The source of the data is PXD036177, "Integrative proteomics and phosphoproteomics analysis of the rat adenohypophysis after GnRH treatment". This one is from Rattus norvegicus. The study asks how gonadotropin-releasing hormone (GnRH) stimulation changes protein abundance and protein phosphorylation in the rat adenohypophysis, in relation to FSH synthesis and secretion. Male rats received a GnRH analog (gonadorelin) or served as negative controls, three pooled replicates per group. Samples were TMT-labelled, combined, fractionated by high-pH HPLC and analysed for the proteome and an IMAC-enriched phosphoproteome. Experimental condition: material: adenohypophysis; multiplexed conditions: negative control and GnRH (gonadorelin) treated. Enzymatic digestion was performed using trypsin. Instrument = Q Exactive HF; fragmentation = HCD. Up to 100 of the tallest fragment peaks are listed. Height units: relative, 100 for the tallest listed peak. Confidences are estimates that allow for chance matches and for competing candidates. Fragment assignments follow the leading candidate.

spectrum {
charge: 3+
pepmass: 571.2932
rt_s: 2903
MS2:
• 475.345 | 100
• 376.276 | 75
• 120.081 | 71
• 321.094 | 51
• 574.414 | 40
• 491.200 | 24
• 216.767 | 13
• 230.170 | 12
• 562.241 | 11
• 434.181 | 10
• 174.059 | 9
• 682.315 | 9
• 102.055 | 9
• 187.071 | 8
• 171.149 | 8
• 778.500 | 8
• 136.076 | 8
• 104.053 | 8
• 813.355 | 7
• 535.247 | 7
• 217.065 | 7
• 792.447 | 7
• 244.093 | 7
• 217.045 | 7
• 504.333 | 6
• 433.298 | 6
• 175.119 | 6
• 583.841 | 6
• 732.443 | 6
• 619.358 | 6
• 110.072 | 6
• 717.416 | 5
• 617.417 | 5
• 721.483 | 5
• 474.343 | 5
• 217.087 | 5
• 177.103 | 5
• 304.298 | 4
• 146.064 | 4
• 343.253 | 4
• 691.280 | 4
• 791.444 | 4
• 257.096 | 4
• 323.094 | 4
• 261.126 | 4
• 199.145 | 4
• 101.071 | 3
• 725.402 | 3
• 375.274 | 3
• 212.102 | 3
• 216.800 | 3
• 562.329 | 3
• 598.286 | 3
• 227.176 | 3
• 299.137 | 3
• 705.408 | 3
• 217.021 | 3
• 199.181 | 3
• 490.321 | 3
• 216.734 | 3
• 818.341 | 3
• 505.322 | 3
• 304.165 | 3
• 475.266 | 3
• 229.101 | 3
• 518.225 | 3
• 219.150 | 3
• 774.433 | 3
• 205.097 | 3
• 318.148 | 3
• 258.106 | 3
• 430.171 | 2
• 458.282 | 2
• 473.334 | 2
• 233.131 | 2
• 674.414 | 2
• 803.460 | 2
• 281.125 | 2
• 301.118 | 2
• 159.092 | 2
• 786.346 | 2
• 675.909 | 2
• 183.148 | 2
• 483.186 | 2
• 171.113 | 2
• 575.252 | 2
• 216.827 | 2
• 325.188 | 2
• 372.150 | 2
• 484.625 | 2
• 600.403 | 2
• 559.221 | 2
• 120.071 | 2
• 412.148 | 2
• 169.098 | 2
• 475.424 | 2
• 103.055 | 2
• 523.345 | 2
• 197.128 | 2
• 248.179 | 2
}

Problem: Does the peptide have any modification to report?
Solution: Yes. To report: acetylation on the N-terminus, oxidation on M2 and a TMT 6/10/11-plex tag on K14.

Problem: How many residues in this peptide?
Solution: Number of residues: 14.

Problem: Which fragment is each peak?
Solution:
y1 +K[TMT6plex]: 376.276
y2 +V: 475.345
y3 +V: 574.414
y4 +F: 721.483
y5 +G: 778.500
b1 +[Acetyl]-M: 174.059
b2 +M[Oxidation]: 321.094
b3 +L: 434.181
b4 +G: 491.200
b5 +A: 562.241
b6 +E: 691.280
b2-CH4SO: 257.096
a1: 146.064
internal LG: 171.113
internal VV-CO: 171.149
internal GF-CO: 177.103
internal EG: 187.071
internal VV: 199.145
internal GF: 205.097
internal M[Oxidation]L-CO: 233.131
internal EGG: 244.093
internal M[Oxidation]L: 261.126
internal GFV: 304.165
internal M[Oxidation]LG: 318.148
immonium E: 102.055
immonium M: 104.053
immonium F: 120.081
tag ion: 230.170

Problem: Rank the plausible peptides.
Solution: {"[Acetyl]-MM[Oxidation]LGAEGGEGFVVK[TMT6plex]": "85%", "[Acetyl]-M[Oxidation]MLGAEGGEGFVVK[TMT6plex]": "10%"}
The site of the modification is ambiguous.

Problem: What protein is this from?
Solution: Heterogeneous nuclear ribonucleoprotein H (Hnrnph1, Q8VHV7), residues 1 to 14 (shared; other genes: 1).

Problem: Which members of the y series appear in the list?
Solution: y1, y2, y3, y4 and y5.

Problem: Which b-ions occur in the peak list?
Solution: b1, b2, b3, b4, b5 and b6.

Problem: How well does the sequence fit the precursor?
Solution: The m/z calculates to 571.2914, so the error is +3.2 ppm.